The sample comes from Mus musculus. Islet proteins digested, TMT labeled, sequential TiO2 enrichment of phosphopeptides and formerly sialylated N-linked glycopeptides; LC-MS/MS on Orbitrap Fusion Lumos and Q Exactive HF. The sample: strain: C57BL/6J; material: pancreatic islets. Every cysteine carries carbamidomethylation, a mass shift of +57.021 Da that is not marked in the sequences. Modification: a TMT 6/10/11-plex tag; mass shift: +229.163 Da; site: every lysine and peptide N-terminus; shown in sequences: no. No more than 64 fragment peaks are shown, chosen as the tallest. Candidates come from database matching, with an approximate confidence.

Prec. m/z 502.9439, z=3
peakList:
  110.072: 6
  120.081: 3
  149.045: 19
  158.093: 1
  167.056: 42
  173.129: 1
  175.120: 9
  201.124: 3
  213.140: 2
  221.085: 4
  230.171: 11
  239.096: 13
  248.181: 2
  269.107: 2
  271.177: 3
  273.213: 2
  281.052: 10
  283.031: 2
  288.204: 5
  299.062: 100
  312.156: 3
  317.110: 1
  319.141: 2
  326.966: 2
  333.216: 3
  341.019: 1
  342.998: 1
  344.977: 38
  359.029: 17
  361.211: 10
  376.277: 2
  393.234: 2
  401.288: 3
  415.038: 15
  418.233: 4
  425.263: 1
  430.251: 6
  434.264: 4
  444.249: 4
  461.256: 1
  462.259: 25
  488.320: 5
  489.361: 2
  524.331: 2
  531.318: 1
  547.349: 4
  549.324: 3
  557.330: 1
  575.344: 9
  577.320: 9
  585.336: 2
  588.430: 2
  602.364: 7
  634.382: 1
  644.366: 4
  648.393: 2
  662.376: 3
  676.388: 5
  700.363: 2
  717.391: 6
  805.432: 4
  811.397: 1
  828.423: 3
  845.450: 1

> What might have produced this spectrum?
MTLSQN(deam)NSILR [probable]

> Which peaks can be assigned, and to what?
m/z 158.093: y_1-NH3
m/z 175.120: y_1
m/z 230.171: cleaved tag
m/z 271.177: y_2-NH3
m/z 288.204: y_2
m/z 317.110: int N(deam)NS
m/z 333.216: a_1
m/z 361.211: b_1
m/z 401.288: y_3
m/z 434.264: a_2
m/z 444.249: b_2-H2O
m/z 462.259: b_2
m/z 488.320: y_4
m/z 547.349: a_3
m/z 557.330: b_3-H2O
m/z 575.344: b_3
m/z 585.336: y_5-NH3
m/z 602.364: y_5
m/z 634.382: a_4
m/z 644.366: b_4-H2O
m/z 662.376: b_4
m/z 700.363: y_6-NH3
m/z 717.391: y_6
m/z 828.423: y_7-NH3
m/z 845.450: y_7

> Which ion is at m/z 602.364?
m/z 602.364: y_5, the last 5 residues (NSILR), charge 1+.

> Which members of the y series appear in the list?
y1, y2, y3, y4, y5, y6 and y7.

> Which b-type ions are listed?
b1, b2, b3 and b4.